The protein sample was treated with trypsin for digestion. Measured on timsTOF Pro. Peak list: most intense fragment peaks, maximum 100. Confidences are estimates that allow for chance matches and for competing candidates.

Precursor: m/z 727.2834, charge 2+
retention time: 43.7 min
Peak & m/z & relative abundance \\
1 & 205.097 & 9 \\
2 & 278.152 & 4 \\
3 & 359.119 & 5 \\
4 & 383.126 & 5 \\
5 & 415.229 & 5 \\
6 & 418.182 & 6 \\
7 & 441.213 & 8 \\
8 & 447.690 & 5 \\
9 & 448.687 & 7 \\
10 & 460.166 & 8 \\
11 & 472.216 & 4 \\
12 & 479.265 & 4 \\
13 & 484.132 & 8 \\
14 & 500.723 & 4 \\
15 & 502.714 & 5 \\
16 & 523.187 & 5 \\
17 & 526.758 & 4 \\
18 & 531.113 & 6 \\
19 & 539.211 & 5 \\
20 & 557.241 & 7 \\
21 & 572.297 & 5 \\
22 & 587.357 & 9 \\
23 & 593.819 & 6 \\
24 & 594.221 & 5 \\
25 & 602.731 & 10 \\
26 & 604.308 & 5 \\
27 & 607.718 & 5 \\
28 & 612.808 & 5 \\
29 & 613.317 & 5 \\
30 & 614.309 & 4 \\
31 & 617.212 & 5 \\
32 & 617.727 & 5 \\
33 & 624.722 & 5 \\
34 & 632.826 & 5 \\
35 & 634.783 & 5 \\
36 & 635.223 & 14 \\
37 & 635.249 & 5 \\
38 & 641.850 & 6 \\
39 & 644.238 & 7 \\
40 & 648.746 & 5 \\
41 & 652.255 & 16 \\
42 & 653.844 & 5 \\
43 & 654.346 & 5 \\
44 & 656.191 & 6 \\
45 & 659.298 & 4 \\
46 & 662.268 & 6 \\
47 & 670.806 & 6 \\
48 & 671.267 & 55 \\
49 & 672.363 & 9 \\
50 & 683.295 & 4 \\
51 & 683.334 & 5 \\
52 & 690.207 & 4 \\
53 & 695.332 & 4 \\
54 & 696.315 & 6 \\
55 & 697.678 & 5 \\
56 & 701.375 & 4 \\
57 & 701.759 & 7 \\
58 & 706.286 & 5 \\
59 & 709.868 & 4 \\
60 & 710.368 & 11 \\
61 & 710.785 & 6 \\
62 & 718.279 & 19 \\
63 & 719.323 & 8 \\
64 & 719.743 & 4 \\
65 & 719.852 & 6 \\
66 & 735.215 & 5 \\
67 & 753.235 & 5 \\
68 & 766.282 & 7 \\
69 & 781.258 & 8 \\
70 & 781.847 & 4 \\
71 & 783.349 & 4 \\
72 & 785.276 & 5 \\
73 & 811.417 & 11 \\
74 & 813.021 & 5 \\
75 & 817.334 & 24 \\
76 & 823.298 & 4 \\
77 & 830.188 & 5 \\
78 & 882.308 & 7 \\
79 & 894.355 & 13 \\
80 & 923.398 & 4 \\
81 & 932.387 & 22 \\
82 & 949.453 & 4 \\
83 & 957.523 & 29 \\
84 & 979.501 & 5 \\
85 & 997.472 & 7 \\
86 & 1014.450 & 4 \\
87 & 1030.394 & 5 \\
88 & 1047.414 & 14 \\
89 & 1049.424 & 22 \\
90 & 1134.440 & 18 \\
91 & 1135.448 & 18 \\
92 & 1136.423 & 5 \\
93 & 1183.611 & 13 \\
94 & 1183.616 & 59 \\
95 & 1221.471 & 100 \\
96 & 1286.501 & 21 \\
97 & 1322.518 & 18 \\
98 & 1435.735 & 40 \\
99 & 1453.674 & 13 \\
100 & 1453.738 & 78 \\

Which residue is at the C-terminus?
Lysine (K)

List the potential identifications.
  MTSSDNFDDYMK 0.99

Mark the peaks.
a2+ 205.10
y2+ 278.15
y3+ 441.21
y4-NH3+ 539.21
y10-NH3++ 602.73
y5+ 671.27
prec-H2O++ 718.28
b7-NH3+ 766.28
y7+ 932.39
y8-NH3+ 1030.39
y8+ 1047.41
y9+ 1134.44
y9+ M+1 1135.45
y10+ 1221.47
y11+ 1322.52